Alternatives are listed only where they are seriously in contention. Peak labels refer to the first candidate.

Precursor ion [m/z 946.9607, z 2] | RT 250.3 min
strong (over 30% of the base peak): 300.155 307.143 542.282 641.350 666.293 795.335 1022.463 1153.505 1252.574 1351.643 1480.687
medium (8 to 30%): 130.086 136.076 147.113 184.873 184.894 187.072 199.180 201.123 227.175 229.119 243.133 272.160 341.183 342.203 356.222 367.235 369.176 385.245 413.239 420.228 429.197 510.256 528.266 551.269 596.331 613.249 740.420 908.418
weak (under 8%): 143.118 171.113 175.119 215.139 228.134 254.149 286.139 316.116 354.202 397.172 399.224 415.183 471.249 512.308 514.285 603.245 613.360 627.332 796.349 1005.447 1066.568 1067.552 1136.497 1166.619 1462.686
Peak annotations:
* 130.086 = y_1-NH3
* 147.113 = y_1
* 187.072 = b_2
* 199.180 = internal-LI-CO
* 201.123 = internal-DL-CO
* 215.139 = internal-IE-CO
* 227.175 = internal-LI
* 228.134 = internal-NI
* 229.119 = internal-DL
* 243.133 = internal-IE
* 272.160 = a_3
* 300.155 = b_3
* 307.143 = y_2
* 342.203 = internal-DLI
* 385.245 = a_4
* 413.239 = b_4
* 420.228 = y_3
* 471.249 = internal-DLIE
* 514.285 = a_5
* 542.282 = b_5
* 551.269 = y_4
* 641.350 = b_6
* 666.293 = y_5
* 740.420 = b_7
* 795.335 = y_6
* 908.418 = y_7
* 1005.447 = y_8-NH3
* 1022.463 = y_8
* 1153.505 = y_9
* 1252.574 = y_10
* 1351.643 = y_11
* 1462.686 = y_12-H2O
* 1480.687 = y_12
Suggested sequence: ADLIEVVMNIEDMLC(+57.02)K
Conf.: 0.99
Modified residues: carbamidomethylation on C15; Mass error: -1.3 ppm; Bonds covered: 14 of 15; From protein: Protein mono-ADP-ribosyltransferase PARP9 (PARP9, Q8IXQ6); Protein's organism: Homo sapiens; Neutral mass: 1891.907 Da; Stretches of unproven order: A1-D2

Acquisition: The sample was sourced from Homo sapiens. The protease used was trypsin. Ions fragmented via HCD.